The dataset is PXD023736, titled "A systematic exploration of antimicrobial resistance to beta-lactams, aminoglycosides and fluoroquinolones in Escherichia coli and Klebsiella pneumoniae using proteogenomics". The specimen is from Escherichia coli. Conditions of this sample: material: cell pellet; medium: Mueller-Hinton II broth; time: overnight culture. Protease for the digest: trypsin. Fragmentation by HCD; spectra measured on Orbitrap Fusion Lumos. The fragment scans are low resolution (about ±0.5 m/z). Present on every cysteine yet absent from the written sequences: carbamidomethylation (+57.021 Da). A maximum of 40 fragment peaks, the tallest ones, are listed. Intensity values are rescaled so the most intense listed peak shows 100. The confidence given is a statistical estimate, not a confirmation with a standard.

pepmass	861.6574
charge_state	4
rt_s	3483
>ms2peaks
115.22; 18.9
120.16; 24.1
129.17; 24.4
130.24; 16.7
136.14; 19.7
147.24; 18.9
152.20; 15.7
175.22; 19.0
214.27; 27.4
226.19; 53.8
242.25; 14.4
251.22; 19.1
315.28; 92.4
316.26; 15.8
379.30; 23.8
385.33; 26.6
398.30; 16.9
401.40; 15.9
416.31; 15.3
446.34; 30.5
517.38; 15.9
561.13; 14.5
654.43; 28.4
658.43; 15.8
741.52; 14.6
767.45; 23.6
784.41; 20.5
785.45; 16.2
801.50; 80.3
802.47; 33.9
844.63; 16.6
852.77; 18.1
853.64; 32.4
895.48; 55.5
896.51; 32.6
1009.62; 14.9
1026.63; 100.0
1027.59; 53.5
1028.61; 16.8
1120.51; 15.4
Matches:
1. LHQWSDQPQFGLDFDNSLSTTPQPNTWQR (prob. 90%)
Mods: none; Precursor error: +1.1 ppm; Cleavages seen: 10 of 28; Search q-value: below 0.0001; Organism: Escherichia coli; Order not fixed by the main ion series: L1-H2, W4-D6, P8-Q9, F10-L18, S19-T21, P22-Q23, P24-W27
Assigned peaks: y8 = 1026.63, y6 = 801.50, b7 = 895.48, y8 M+1 = 1027.59, y6 M+1 = 802.47, b7 M+1 = 896.51, Imm-F = 120.16, b3 = 379.30, b6 = 767.45, y6-NH3 = 784.41, b2 = 251.22, y1 = 175.22, y6²⁺ = 401.40, y11²⁺ = 658.43, y2²⁺ = 152.20, b9 = 1120.51, y8-NH3 = 1009.62, b9²⁺ = 561.13